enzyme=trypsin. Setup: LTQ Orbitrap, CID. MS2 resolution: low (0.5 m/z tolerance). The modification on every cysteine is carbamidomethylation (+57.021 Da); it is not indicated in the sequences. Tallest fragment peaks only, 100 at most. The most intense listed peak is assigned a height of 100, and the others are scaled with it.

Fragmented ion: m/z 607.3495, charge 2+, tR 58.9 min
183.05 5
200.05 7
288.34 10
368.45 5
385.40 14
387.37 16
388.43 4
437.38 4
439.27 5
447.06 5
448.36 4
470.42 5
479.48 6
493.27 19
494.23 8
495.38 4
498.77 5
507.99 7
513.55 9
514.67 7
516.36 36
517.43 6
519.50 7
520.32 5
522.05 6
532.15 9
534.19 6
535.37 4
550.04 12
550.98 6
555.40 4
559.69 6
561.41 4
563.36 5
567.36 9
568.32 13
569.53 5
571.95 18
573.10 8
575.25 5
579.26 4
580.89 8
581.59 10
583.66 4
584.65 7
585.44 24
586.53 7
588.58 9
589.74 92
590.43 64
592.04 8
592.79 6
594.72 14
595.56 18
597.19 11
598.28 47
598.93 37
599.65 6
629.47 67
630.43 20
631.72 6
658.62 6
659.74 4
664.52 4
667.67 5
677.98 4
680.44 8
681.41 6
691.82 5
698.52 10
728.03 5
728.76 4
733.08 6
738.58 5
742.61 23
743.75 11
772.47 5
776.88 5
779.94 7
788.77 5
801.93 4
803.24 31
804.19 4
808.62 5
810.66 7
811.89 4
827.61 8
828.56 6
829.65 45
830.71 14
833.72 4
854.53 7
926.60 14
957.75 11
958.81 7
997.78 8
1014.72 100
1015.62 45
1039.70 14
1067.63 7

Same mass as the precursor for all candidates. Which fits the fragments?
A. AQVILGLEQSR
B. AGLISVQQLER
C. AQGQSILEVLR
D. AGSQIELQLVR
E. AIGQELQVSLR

AQGQSILEVLR, choice C. Matching b and y ions: 6 for A, 3 for B, 18 for C, 5 for D and 5 for E.

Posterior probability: 99%
Interpreted peaks:
ion	m/z
y2	288.34
b4	385.40
y3	387.37
y3 iso1	388.43
y4	516.36
y4 iso1	517.43
b6-H2O	567.36
b6-NH3	568.32
y10++	571.95
b6	585.44
b6 iso1	586.53
precursor-H2O++	598.28
y5	629.47
y5 iso1	630.43
b7-H2O	680.44
b7	698.52
y6	742.61
y6 iso1	743.75
b8	827.61
y7	829.65
y7 iso1	830.71
b9	926.60
y8	957.75
y8 iso1	958.81
y9	1014.72
y9 iso1	1015.62
b10	1039.70